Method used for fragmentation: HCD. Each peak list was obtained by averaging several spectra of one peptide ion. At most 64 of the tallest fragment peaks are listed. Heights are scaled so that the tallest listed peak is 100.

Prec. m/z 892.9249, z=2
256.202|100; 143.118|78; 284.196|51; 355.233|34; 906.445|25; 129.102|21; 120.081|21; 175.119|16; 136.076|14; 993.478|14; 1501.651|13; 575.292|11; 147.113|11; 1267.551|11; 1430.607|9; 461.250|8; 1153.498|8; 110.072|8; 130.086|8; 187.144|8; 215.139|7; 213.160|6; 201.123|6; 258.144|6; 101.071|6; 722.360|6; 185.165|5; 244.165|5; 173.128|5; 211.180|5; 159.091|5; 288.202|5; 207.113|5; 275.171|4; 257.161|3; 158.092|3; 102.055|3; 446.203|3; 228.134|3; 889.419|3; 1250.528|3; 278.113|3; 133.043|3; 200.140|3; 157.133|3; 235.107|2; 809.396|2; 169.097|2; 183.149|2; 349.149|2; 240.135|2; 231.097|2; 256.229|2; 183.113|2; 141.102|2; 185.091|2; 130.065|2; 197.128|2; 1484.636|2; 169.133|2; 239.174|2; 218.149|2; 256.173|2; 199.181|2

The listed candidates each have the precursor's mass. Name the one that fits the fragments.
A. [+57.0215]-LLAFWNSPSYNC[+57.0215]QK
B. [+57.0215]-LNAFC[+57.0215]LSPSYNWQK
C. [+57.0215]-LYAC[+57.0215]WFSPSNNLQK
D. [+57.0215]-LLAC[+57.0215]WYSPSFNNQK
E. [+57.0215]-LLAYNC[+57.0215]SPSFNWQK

E - [+57.0215]-LLAYNC[+57.0215]SPSFNWQK. b and y ions with a match: 6 for A, 4 for B, 2 for C, 6 for D and 14 for E.

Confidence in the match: secure
Interpreted peaks: 101.071 immonium Q, 120.081 immonium F, 129.102 y1-H2O, 130.086 y1-NH3, 133.043 immonium C(cam), 136.076 immonium Y, 143.118 a1, 147.113 y1, 159.091 immonium W, 185.091 internal SP, 207.113 internal AY-CO, 235.107 internal AY, 256.202 a2, 257.161 y2-H2O, 258.144 y2-NH3, 275.171 y2, 278.113 internal YN, 284.196 b2, 349.149 internal AYN, 355.233 b3, 446.203 internal PSFN, 461.250 y3, 575.292 y4, 722.360 y5, 809.396 y6, 889.419 y7-NH3, 906.445 y7, 993.478 y8, 1153.498 y9, 1250.528 y10-NH3, 1267.551 y10, 1430.607 y11, 1484.636 y12-NH3, 1501.651 y12